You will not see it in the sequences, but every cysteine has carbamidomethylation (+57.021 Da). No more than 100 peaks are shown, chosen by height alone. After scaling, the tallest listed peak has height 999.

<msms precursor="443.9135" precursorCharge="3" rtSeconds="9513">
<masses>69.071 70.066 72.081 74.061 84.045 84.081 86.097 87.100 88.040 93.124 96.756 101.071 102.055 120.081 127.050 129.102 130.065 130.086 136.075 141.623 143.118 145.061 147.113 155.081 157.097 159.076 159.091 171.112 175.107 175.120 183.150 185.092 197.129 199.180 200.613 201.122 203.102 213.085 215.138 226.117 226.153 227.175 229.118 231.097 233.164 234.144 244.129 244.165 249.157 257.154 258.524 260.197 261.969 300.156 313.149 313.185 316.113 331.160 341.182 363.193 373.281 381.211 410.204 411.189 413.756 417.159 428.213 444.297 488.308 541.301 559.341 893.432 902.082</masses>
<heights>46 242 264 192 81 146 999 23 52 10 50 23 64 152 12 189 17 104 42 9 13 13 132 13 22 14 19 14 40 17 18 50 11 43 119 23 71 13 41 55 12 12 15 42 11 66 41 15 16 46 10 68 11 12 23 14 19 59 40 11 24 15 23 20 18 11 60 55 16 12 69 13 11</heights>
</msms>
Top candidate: DKSPITEADLLK
Probability: 99%
Modified residues: none | Elemental formula: C58H100N14O21 | Calculated mass: 1328.7187 Da | Precursor error: -0.1 ppm | Bonds covered: 9 of 11 | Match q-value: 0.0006 | From protein: Lipoxygenase domain-containing protein (TRIADDRAFT_63720, B3RR87) | Residues: 578-589 | Observed mass: 1328.719 Da | Stretches of unproven order: D1-K2, T6-E7
Explained peaks:
ion	m/z
imm. P	70.066
y1++	74.061
imm. E-H2O	84.045
imm. K-NH3	84.081
imm. L/I	86.097
imm. L/I 13C	87.100
a1	88.040
imm. E	102.055
y1-H2O	129.102
y1-NH3	130.086
y1	147.113
int(SP-CO)	157.097
int(SP)	185.092
int(IT-H2O)	197.129
int(LL-CO)	199.180
int(DL-CO)	201.122
int(TE-CO)	203.102
int(TE-H2O)	213.085
int(IT)	215.138
b2-H2O	226.117
int(LL)	227.175
int(DL)	229.118
int(TE)	231.097
b2	244.129
y2	260.197
int(ADL)	300.156
b3-H2O	313.149
int(KSP)	313.185
int(EAD)	316.113
b3	331.160
y3	373.281
b4-H2O	410.204
b4-NH3	411.189
int(TEAD)	417.159
b4	428.213
y4	488.308
b5	541.301
y5	559.341

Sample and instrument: Species: Trichoplax sp. H2. Experimental condition: material: whole animals. Peptides were generated by digestion with trypsin. MS instrument: Q Exactive | fragmentation: HCD.